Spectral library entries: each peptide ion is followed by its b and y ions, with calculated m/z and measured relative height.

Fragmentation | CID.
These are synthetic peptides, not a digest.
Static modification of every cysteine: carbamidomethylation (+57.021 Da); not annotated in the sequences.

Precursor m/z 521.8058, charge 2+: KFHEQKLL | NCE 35
245.186 | 5 <y2>
251.173 | 1 <y4 2+>
276.171 | 5 <b2>
373.281 | 3 <y3>
384.224 | 5 <y6 2+>
399.716 | 11 <b6 2+>
413.230 | 6 <b3>
456.259 | 100 <b7 2+>
457.758 | 12 <y7 2+>
501.340 | 5 <y4>
542.272 | 7 <b4>
630.382 | 4 <y5>
670.331 | 5 <b5>
767.441 | 10 <y6>
798.426 | 14 <b6>
911.510 | 1 <b7>
914.509 | 10 <y7>

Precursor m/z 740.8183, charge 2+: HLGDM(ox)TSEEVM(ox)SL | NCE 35
219.134 | 7 <y2>
251.150 | 1 <b2>
308.172 | 1 <b3>
336.145 | 1 <b6 2+>
366.169 | 32 <y3>
423.199 | 2 <b4>
444.182 | 1 <b8 2+>
465.238 | 16 <y4>
508.703 | 2 <b9 2+>
558.237 | 10 <b10 2+>
570.234 | 8 <b5>
594.280 | 13 <y5>
631.755 | 90 <b11 2+>
671.282 | 10 <b6>
675.271 | 99 <b12 2+>
723.323 | 38 <y6>
758.314 | 10 <b7>
810.355 | 6 <y7>
887.356 | 35 <b8>
911.403 | 6 <y8>
1016.399 | 45 <b9>
1058.438 | 2 <y9>
1115.467 | 100 <b10>
1173.465 | 1 <y10>
1230.486 | 1 <y11>
1262.503 | 51 <b11>
1343.571 | 1 <y12>
1349.535 | 1 <b12>

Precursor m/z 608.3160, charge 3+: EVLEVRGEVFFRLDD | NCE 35
229.118 | 6 <b2>
249.072 | 7 <y2>
333.166 | 2 <y5 2+>
342.202 | 4 <b3>
362.156 | 4 <y3>
392.222 | 3 <b7 2+>
406.701 | 27 <y6 2+>
456.235 | 13 <y7 2+>
456.743 | 2 <b8 2+>
471.245 | 4 <b4>
506.277 | 15 <b9 2+>
518.257 | 16 <y4>
549.267 | 20 <y9 2+>
570.313 | 28 <b5>
579.811 | 100 <b10 2+>
627.317 | 35 <y10 2+>
653.346 | 5 <b11 2+>
665.325 | 22 <y5>
676.852 | 41 <y11 2+>
726.414 | 6 <b6>
731.396 | 4 <b12 2+>
741.373 | 28 <y12 2+>
783.436 | 6 <b7>
787.938 | 15 <b13 2+>
797.915 | 23 <y13 2+>
812.394 | 33 <y6>
845.452 | 14 <b14 2+>
847.449 | 3 <y14 2+>
911.462 | 8 <y7>
912.479 | 7 <b8>
1011.547 | 4 <b9>
1040.505 | 1 <y8>
1097.526 | 1 <y9>

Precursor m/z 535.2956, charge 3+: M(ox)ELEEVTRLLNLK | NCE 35
244.166 | 1 <y4 2+>
260.197 | 5 <y2>
277.085 | 14 <b2>
374.240 | 5 <y3>
378.758 | 5 <y6 2+>
390.169 | 16 <b3>
429.282 | 17 <y7 2+>
478.816 | 46 <y8 2+>
487.324 | 9 <y4>
502.740 | 14 <b8 2+>
519.212 | 10 <b4>
543.338 | 17 <y9 2+>
559.282 | 3 <b9 2+>
600.408 | 10 <y5>
607.859 | 62 <y10 2+>
615.824 | 3 <b10 2+>
648.255 | 3 <b5>
664.401 | 100 <y11 2+>
672.845 | 6 <b11 2+>
728.922 | 48 <y12 2+>
729.387 | 48 <b12 2+>
747.323 | 1 <b6>
756.509 | 2 <y6>
848.371 | 1 <b7>
857.557 | 1 <y7>
956.625 | 1 <y8>
1004.472 | 1 <b8>
1117.556 | 1 <b9>
1230.640 | 1 <b10>
1327.794 | 1 <y11>
1344.683 | 1 <b11>

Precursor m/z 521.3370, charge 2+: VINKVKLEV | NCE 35
213.160 | 27 <b2>
228.152 | 5 <b4 2+>
244.658 | 1 <y4 2+>
247.129 | 3 <y2>
277.687 | 1 <b5 2+>
294.192 | 1 <y5 2+>
327.203 | 11 <b3>
358.239 | 1 <y6 2+>
360.213 | 7 <y3>
398.276 | 4 <b7 2+>
415.261 | 91 <y7 2+>
455.298 | 14 <b4>
462.797 | 56 <b8 2+>
471.803 | 100 <y8 2+>
488.308 | 25 <y4>
554.366 | 23 <b5>
587.376 | 48 <y5>
682.461 | 12 <b6>
715.471 | 24 <y6>
795.545 | 21 <b7>
829.514 | 92 <y7>
924.588 | 8 <b8>
942.598 | 5 <y8>